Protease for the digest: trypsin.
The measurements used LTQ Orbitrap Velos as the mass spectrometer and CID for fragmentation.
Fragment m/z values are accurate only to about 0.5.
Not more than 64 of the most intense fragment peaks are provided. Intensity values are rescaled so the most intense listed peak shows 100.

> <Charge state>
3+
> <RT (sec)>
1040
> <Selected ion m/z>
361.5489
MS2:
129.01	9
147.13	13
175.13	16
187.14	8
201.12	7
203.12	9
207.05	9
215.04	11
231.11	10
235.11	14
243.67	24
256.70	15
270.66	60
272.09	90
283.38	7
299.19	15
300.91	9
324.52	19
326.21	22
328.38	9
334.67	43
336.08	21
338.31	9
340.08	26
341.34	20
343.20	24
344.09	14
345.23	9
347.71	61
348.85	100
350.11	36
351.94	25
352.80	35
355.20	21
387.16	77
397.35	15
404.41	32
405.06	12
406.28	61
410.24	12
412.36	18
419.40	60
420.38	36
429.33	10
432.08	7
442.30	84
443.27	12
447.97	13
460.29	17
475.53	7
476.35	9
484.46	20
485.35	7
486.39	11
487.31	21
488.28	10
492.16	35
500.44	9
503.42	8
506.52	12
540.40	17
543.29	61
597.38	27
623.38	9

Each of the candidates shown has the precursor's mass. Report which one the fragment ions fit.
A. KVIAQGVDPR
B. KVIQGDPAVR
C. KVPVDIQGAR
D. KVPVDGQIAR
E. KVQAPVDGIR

(A)

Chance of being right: 99%
Identified fragments: 175.13 [y(1)], 270.66 [b(5)++], 272.09 [y(2) or y(5)++], 299.19 [b(6)++], 341.34 [b(3)], 348.85 [b(7)++], 387.16 [y(3)], 406.28 [b(8)++], 412.36 [b(4)], 486.39 [y(4)], 540.40 [b(5)], 543.29 [y(5)], 597.38 [b(6)]